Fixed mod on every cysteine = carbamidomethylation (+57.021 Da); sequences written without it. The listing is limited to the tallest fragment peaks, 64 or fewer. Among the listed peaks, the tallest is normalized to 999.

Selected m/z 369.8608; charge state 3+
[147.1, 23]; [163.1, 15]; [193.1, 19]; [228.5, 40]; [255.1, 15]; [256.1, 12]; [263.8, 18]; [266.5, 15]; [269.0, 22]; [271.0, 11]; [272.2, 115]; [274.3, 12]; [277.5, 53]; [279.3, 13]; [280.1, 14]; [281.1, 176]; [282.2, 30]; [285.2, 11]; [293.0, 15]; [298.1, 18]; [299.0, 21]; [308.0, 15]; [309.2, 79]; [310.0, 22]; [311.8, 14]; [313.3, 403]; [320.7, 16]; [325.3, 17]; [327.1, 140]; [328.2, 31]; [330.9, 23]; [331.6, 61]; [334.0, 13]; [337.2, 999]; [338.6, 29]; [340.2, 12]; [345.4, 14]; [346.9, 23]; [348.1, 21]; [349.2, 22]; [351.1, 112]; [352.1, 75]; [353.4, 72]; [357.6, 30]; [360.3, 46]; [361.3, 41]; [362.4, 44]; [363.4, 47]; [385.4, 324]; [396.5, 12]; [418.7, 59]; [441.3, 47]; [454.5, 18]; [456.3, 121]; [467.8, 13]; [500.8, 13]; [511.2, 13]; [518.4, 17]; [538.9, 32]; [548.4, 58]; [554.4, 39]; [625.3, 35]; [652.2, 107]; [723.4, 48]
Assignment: RTNS[Phospho]LALPR
Certainty: 55%
Alternative assignments: RT[Phospho]NSLALPR (prob. 35%)
These differ only in where the modification sits.
Neutral mass: 1106.561 Da
Assigned peaks (first sequence):
[147.1, 23] ?; [163.1, 15] ?; [193.1, 19] ?; [228.5, 40] ?; [255.1, 15] ?; [256.1, 12] ?; [263.8, 18] ?; [266.5, 15] ?; [269.0, 22] ?; [271.0, 11] ?; [272.2, 115] y(2); [274.3, 12] ?; [277.5, 53] ?; [279.3, 13] ?; [280.1, 14] ?; [281.1, 176] ?; [282.2, 30] ?; [285.2, 11] ?; [293.0, 15] ?; [298.1, 18] ?; [299.0, 21] ?; [308.0, 15] ?; [309.2, 79] ?; [310.0, 22] ?; [311.8, 14] ?; [313.3, 403] b(6)-H3PO4^2+; [320.7, 16] ?; [325.3, 17] ?; [327.1, 140] ?; [328.2, 31] ?; [330.9, 23] ?; [331.6, 61] ?; [334.0, 13] ?; [337.2, 999] precursor-H3PO4^3+; [338.6, 29] ?; [340.2, 12] ?; [345.4, 14] ?; [346.9, 23] ?; [348.1, 21] ?; [349.2, 22] ?; [351.1, 112] ?; [352.1, 75] ?; [353.4, 72] ?; [357.6, 30] ?; [360.3, 46] ?; [361.3, 41] ?; [362.4, 44] b(6)^2+; [363.4, 47] ?; [385.4, 324] y(3); [396.5, 12] ?; [418.7, 59] ?; [441.3, 47] b(4)-H3PO4; [454.5, 18] ?; [456.3, 121] y(4); [467.8, 13] ?; [500.8, 13] ?; [511.2, 13] ?; [518.4, 17] ?; [538.9, 32] ?; [548.4, 58] ?; [554.4, 39] b(5)-H3PO4; [625.3, 35] b(6)-H3PO4; [652.2, 107] b(5); [723.4, 48] b(6)

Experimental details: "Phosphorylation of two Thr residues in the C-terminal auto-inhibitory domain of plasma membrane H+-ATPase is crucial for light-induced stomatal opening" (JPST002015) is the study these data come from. Species sampled: Arabidopsis thaliana. Guard cell protoplasts stopped with TCA; urea lysis, reduction/alkylation, Lys-C/trypsin digestion, phosphopeptide enrichment by HAMMOC (lactic acid-modified titania); nanoLC-MS/MS on C18, LTQ-Orbitrap, DDA top-10. The sample: material: guard cell protoplasts; extract: phosphopeptides (HAMMOC enrichment). Cleaved with trypsin. Tandem mass spectra were obtained on LTQ Orbitrap. Low-resolution MS/MS; allow 0.5 m/z on fragment masses.